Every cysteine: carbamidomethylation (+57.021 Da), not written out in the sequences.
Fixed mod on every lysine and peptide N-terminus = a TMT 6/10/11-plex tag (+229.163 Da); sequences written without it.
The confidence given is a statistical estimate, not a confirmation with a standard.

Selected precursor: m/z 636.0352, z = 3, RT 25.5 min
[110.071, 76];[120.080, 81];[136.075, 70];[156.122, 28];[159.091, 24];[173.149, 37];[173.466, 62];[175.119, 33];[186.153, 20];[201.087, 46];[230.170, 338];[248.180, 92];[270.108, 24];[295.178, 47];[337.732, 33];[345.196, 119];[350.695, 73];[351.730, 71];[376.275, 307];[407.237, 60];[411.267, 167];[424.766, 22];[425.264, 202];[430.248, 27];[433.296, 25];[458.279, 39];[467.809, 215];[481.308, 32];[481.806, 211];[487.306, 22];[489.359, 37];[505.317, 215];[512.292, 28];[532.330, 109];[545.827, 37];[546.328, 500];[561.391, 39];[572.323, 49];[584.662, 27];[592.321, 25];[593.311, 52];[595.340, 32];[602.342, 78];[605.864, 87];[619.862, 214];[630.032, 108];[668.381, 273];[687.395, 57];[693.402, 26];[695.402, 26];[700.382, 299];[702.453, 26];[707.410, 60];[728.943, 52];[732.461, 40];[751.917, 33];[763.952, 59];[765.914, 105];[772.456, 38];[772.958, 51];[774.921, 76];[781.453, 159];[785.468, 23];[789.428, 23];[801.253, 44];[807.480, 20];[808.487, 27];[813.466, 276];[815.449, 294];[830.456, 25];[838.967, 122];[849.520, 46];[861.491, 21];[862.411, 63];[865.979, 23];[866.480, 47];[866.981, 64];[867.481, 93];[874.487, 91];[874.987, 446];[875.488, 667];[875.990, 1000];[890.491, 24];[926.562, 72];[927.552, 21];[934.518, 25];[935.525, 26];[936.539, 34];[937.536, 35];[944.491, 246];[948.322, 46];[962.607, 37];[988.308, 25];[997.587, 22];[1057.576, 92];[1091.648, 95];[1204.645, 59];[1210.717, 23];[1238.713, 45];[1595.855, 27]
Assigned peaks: 376.275 y1, 505.317 y2, 668.381 y3, 815.449 y4, 944.491 y5, 1057.576 y6, 1204.645 y7, 781.453 y8^2+, 345.196 b1, 702.453 b2, 351.730 b2^2+, 849.520 b3, 425.264 b3^2+, 962.607 b4, 481.806 b4^2+, 1091.648 b5, 546.328 b5^2+, 1238.713 b6, 619.862 b6^2+, 765.914 b8^2+, 487.306 y2-H2O, 772.456 y8-H2O^2+, 1210.717 a6, 630.032 p-H2O^3+, 120.080 F immonium, 136.075 Y immonium, 230.170 whole tag, 772.958 y8-H2O^2+ iso1
Proposed peptide: DKFIEFYEK, 99%
PTMs: only the fixed ones; Elemental formula: C83[13C]12H143N14[15N]3O23; Theoretical neutral mass: 1905.0856 Da; Matched intensity: 41%; Protein: Ubiquitin carboxyl-terminal hydrolase-like protein (CTHT_0026420, G0S6J3); Location: 228-236

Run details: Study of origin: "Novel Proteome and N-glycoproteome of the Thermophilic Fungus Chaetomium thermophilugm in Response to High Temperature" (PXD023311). The analysed material came from Thermochaetoides thermophila. Sample details: strain: CGMCC 3.17990; material: mycelium; medium: CCM medium; time: 3 days growth; temperature: 30, 50 and 55 °C mixed in one TMT set; fraction: 3. Proteins were proteolysed with trypsin. The mass spectrometer used was Q Exactive Plus, with HCD as the fragmentation method.